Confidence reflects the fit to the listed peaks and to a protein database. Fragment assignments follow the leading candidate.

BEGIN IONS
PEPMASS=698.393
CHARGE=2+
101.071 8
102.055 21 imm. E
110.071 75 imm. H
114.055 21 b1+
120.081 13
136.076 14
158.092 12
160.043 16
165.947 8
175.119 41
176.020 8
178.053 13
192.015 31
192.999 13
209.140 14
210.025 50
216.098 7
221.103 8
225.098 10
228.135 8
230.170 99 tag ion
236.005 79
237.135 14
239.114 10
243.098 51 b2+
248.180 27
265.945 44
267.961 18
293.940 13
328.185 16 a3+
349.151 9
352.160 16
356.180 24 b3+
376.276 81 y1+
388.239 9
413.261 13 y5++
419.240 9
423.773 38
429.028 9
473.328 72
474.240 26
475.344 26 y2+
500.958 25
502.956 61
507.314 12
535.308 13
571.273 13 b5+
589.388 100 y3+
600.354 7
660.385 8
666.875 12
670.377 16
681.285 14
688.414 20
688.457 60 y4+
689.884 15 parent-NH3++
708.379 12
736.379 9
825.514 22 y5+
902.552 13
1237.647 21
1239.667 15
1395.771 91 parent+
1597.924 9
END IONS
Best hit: [Acetyl]-AELNTHVNVK[TMT6plex] - very strong
Modifications: acetylation on the N-terminus and a TMT 6/10/11-plex tag on K10
Molecular formula: C58[13C]4H103N16[15N]O19
Monoisotopic mass: 1394.7721 Da
Protein match: SPATS2-like protein (SPATS2L, Q9NUQ6)
Taxon: Homo sapiens

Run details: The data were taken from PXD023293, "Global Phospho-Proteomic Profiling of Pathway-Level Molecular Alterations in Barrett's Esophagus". Biological source: Homo sapiens. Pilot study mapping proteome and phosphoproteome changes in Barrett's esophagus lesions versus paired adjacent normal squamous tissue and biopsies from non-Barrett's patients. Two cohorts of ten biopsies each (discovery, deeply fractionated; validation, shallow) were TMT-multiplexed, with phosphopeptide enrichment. Sample conditions: material: esophageal biopsy; multiplexed: Barrett's esophagus, paired adjacent normal and non-Barrett's control biopsies. Proteins were subjected to digestion with trypsin. Note that the instrument was Q Exactive HF-X. Processing: isotope clusters collapsed and converted to charge 1; other peaks left as measured.